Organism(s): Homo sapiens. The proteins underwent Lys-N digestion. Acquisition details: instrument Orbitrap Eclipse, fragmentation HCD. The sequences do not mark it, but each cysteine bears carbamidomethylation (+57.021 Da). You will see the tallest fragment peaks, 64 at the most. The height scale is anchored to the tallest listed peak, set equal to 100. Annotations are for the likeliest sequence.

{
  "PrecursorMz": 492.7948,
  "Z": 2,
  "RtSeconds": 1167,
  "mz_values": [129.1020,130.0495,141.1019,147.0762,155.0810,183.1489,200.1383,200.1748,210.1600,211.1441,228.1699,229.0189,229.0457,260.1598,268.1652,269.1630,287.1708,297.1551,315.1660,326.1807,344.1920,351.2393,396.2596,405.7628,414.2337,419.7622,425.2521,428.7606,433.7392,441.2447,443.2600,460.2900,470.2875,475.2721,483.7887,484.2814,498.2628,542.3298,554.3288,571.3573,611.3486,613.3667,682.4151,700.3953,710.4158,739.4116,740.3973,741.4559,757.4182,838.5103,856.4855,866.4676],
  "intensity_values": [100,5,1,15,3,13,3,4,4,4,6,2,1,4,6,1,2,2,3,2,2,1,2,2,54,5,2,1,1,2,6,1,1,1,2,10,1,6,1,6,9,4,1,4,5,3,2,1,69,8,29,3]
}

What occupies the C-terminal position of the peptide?
Glutamine [Q].

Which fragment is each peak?
* 147.08 = y1
* 260.16 = y2
* 414.23 = y4
* 542.33 = y5
* 613.37 = y6
* 700.40 = y7
* 757.42 = y8
* 856.49 = y9
* 228.17 = b2
* 443.26 = b5
* 571.36 = b6
* 838.51 = b9
* 419.76 = b9 2+
* 130.05 = y1-NH3
* 739.41 = y8-H2O
* 740.40 = y8-NH3
* 210.16 = b2-H2O
* 211.14 = b2-NH3
* 268.17 = b3-NH3
* 425.25 = b5-H2O
* 554.33 = b6-NH3
* 200.17 = a2
* 483.79 = parent-H2O 2+
* 484.28 = parent-NH3 2+
* 155.08 = internal PG
* 200.14 = internal AK
* 287.17 = internal SAK
* 315.17 = internal VGSA
* 344.19 = internal GSAK
* 396.26 = internal KPGL

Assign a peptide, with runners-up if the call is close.
KVGSAKPGLQ (confidence 99%)

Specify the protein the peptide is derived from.
Carbonic anhydrase 2 (CA2, P00918), residues 148 to 157.

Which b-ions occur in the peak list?
b2, b5, b6 and b9.

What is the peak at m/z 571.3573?
m/z 571.3573 is due to b6, that is, the first 6 residues (KVGSAK), charge 1+.